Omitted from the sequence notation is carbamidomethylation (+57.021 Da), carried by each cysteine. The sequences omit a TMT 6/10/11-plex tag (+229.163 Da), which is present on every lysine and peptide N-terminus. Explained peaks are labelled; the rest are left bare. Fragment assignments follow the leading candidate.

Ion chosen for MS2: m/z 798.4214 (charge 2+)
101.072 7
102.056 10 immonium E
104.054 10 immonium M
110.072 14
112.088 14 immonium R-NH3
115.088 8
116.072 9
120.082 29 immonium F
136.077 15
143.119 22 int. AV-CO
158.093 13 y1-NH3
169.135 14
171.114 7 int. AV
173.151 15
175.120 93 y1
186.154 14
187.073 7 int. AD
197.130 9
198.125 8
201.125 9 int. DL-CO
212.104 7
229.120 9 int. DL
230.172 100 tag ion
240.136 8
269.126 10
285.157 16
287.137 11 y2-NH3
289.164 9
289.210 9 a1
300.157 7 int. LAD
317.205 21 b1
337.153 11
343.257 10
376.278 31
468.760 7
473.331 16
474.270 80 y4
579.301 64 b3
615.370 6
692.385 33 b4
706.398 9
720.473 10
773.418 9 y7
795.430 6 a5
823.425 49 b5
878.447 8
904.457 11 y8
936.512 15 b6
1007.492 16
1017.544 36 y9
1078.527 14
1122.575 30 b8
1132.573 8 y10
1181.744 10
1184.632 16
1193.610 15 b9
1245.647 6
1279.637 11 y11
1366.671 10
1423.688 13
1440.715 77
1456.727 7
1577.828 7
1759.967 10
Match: SFDLMLADAVER
Confidence: firm
Mods: only the fixed ones | Monoisotopic mass: 1594.8228 Da | Matched intensity: 62% | Cleavages seen: 9 of 11 | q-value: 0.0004 | Residues whose order the peaks leave open: A7-D8, V10-E11

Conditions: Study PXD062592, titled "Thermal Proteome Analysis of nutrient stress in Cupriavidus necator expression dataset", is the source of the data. The sample material stems from Cupriavidus necator H16. Sample details: strain: H16; material: cells. The enzyme used for digestion was trypsin. Run on Q Exactive. Where isotope peaks gave a fragment's charge, it was converted to its singly charged m/z.